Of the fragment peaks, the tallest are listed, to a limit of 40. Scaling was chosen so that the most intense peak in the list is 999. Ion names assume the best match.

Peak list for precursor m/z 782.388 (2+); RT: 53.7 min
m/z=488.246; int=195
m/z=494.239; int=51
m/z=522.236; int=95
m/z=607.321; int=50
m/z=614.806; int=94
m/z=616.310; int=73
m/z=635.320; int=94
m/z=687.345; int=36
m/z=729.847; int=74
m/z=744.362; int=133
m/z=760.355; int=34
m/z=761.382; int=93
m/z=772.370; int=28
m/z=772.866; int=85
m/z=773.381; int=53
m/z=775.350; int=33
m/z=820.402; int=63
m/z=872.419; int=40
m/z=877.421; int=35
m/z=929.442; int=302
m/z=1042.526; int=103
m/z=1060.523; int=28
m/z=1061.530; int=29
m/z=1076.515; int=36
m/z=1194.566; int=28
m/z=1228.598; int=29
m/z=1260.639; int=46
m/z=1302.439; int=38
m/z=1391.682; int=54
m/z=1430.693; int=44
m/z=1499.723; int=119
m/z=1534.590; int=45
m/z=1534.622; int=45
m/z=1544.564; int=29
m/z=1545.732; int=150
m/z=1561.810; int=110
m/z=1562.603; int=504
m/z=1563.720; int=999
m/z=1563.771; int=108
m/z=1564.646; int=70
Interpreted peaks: y4 = 488.246, a4 = 494.239, b4 = 522.236, a5 = 607.321, y11(2+) = 614.806, y5 = 616.310, b5 = 635.320, y6 = 687.345, y7 = 744.362, p-H2O(2+) = 773.381, b7 = 820.402, y8 = 872.419, b8 = 877.421, y9 = 929.442, y10 = 1042.526, b10 = 1076.515, y11 = 1228.598, y12 = 1391.682
Putative peptide: ATYWLGQGAQPSER, probability 0.99
Mods: none
Monoisotopic mass: 1562.7478 Da
Explained intensity: 36%
Bond coverage: 9 of 13
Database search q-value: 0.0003
Observed mass: 1562.761 Da
Order taken from the database: A1-T2, P11-R14

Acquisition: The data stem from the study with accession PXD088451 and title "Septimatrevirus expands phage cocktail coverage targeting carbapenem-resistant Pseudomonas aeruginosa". The digestion used trypsin. Acquisition instrument: timsTOF HT.